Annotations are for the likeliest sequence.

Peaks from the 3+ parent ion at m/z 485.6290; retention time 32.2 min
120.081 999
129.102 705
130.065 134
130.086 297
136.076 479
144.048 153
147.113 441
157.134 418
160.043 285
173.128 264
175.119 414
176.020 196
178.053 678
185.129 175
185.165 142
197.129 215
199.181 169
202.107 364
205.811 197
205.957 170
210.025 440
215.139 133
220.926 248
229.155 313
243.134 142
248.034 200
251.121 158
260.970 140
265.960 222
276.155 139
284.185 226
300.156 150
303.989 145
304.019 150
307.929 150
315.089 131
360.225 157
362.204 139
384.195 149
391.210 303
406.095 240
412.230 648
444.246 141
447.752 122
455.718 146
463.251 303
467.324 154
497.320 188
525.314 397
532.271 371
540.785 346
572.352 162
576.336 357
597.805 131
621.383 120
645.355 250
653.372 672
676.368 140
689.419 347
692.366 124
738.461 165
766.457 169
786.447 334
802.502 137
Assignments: 129.102: y1-H2O; 653.372: b6; 412.230: b4; 147.113: y1; 525.314: b5; 576.336: y5; 689.419: y6; 463.251: y4; 130.086: y1-NH3; 497.320: a5; 766.457: b7; 738.461: a7; 362.204: y3; 802.502: y7
Sequences that fit:
  RSPALQILLTNTK, firm
Monoisotopic mass: 1453.8617 Da
Precursor mass error: +2.4 ppm
Intensity explained: 29%
Bonds covered: 8 of 12
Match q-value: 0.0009
Protein: Mevalonate kinase (MVK, Q03426)
Residues: 226-238

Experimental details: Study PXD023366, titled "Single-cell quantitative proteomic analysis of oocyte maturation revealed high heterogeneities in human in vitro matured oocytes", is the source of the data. This sample is of Homo sapiens origin. The sample: material: oocyte (single cell); time: metaphase II; treatment: in vitro maturation. The digestion used trypsin. The fragmentation method was HCD, and the measurements were made on Q Exactive HF.